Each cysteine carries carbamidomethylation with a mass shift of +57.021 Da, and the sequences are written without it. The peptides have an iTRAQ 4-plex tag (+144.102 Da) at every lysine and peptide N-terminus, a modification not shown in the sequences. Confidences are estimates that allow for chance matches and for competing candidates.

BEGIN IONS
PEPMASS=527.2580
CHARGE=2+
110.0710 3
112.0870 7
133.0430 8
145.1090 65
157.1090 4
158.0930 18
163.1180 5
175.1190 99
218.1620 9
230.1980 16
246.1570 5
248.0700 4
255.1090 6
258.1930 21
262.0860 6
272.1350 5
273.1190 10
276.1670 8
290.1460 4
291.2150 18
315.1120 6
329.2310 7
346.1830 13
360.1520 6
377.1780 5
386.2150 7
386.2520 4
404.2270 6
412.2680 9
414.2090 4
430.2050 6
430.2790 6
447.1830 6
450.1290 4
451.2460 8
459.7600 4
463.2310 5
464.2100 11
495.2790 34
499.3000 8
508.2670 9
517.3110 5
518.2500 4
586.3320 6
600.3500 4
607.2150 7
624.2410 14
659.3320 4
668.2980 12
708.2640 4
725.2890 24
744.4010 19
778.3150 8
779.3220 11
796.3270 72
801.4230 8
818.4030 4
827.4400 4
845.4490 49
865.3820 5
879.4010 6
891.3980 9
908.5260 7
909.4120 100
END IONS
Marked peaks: 175.12 -> y1 +R | 290.15 -> y2 +D | 377.18 -> y3 +S | 464.21 -> y4 +S | 624.24 -> y5 +C | 725.29 -> y6 +T | 796.33 -> y7 +A | 258.19 -> b1 +L | 329.23 -> b2 +A | 430.28 -> b3 +T | 879.40 -> b7 | 157.11 -> y1-H2O | 158.09 -> y1-NH3 | 272.14 -> y2-H2O | 273.12 -> y2-NH3 | 360.15 -> y3-NH3 | 447.18 -> y4-NH3 | 607.22 -> y5-NH3 | 708.26 -> y6-NH3 | 778.32 -> y7-H2O | 412.27 -> b3-H2O | 659.33 -> b5-H2O | 230.20 -> a1 | 518.25 -> parent-H2O^2 | 248.07 -> int. CS | 262.09 -> int. TC | 450.13 -> int. CSSD | 112.09 -> Imm-R-NH3 | 133.04 -> Imm-C(cam) | 145.11 -> intact tag
Assignment: LATCSSDR
Estimated probability: 0.99
Modifications: only the fixed ones | Precursor mass error: -2.7 ppm | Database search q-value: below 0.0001 | Taxon: Mus musculus

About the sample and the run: The sample originates from Mus musculus. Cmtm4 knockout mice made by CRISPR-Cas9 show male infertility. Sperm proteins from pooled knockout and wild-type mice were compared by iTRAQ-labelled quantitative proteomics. Sample details: material: sperm; itraq mix: Cmtm4 knockout and wild type. Digested with trypsin. Measured on Q Exactive.